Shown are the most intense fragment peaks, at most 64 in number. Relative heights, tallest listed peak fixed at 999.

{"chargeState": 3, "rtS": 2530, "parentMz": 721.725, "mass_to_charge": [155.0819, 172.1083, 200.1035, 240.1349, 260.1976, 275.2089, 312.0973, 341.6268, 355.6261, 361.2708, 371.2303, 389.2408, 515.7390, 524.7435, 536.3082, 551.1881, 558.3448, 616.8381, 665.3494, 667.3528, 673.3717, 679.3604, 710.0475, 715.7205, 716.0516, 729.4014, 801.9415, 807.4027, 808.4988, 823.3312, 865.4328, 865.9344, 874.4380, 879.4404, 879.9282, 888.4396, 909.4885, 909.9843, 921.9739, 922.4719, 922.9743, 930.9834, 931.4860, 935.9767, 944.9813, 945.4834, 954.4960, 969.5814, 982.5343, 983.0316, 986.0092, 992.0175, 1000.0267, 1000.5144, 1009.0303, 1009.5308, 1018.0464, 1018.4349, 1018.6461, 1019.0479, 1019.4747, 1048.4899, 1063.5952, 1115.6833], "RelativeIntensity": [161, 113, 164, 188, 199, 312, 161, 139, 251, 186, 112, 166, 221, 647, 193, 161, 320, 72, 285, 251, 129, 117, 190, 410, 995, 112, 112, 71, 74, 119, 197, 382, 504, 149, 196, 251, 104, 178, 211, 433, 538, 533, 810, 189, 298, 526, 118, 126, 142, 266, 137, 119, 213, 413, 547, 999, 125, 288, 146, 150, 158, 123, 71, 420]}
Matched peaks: 172.1083 [a2], 200.1035 [b2], 275.2089 [y2], 371.2303 [ILSG internal], 515.7390 [b9-H2O 2+], 524.7435 [b9 2+], 558.3448 [y10 2+], 715.7205 [precursor-H2O 3+], 716.0516 [precursor-NH3 3+], 808.4988 [y7], 823.3312 [b7], 879.4404 [b16-H2O 2+], 879.9282 [b16-NH3 2+], 888.4396 [b16 2+], 935.9767 [b17-H2O 2+], 944.9813 [b17 2+], 945.4834 [b17 2+ isotope], 982.5343 [y17 2+], 983.0316 [y17 2+ isotope], 1000.0267 [b18-H2O 2+], 1000.5144 [b18-NH3 2+], 1009.0303 [b18 2+], 1009.5308 [y18-NH3 2+], 1018.0464 [y18 2+], 1018.6461 [y9], 1048.4899 [b9], 1115.6833 [y10]
Candidate peptides:
* QASQQELPKPPILSGYLKK, carrying a calcium ion in place of two protons (+37.947 Da) at an undetermined site | 0.90
Protein: PH domain-containing protein DDB_G0275795 (DDB_G0275795, Q1ZXL0)

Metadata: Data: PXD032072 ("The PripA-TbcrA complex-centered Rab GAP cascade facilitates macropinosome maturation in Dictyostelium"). The sample derives from Dictyostelium discoideum. The peptides result from digestion with trypsin. Instrument: Q Exactive (fragmentation by HCD).